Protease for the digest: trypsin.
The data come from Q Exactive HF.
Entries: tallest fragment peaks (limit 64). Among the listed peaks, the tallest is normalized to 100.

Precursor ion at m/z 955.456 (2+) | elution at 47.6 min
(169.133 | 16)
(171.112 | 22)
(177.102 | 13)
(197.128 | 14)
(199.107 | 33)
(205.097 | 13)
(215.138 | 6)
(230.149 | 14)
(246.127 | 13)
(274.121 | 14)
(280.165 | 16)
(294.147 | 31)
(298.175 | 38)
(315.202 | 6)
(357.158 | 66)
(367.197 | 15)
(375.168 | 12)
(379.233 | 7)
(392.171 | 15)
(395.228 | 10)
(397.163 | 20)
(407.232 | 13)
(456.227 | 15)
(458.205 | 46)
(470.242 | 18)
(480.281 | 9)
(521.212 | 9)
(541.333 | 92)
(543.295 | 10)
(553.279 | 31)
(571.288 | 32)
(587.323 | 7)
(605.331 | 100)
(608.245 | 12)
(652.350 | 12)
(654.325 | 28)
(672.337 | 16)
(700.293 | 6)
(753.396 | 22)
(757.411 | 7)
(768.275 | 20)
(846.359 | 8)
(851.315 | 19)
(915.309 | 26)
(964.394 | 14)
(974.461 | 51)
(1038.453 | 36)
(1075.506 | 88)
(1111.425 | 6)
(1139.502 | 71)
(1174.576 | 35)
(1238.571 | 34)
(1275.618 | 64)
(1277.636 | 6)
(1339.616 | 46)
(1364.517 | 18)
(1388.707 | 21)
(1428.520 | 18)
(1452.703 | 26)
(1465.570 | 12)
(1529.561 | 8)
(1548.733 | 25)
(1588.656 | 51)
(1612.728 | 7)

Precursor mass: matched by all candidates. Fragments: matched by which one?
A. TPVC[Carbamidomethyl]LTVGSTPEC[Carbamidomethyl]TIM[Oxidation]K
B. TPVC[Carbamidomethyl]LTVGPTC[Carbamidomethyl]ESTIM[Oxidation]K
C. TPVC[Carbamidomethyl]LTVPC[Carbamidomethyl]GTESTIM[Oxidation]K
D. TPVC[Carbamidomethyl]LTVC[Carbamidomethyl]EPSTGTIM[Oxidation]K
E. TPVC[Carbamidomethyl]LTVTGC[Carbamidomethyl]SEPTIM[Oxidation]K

E
The b and y ions that match come to 12 for A, 12 for B, 12 for C, 12 for D and 14 for E.

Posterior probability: 99%
Interpreted peaks: y2 at 294.15; y3 at 407.23; y5 at 605.33; y9 at 1038.45; y10 at 1139.50; y11 at 1238.57; y12 at 1339.62; y13 at 1452.70; y14 at 1612.73; b2 at 199.11; b3 at 298.18; b4 at 458.21; b5 at 571.29; b6 at 672.34; y2-CH4SO at 230.15; y5-CH4SO at 541.33; y5-H2O at 587.32; y7-CH4SO at 757.41; y9-CH4SO at 974.46; y10-CH4SO at 1075.51; y11-CH4SO at 1174.58; y12-CH4SO at 1275.62; y13-CH4SO at 1388.71; y14-CH4SO at 1548.73; b3-H2O at 280.17; b5-H2O at 553.28; b6-H2O at 654.33; b7-H2O at 753.40; a2 at 171.11; a5 at 543.30; int PV-CO at 169.13; int PV at 197.13; int LT at 215.14; int C[Carbamidomethyl]L-CO at 246.13; int C[Carbamidomethyl]L at 274.12; int PVC[Carbamidomethyl] at 357.16; int C[Carbamidomethyl]LT at 375.17; int PVC[Carbamidomethyl]L at 470.24
Likely co-fragmented peptide: GFLTSDDM[Oxidation]IM[Oxidation]C[Carbamidomethyl]SEC[Carbamidomethyl]GR (2+, m/z 955.87): b2 at 205.10; y3 at 392.17; y4 at 521.21; y5 at 608.25; y6 at 768.28; y7 at 915.31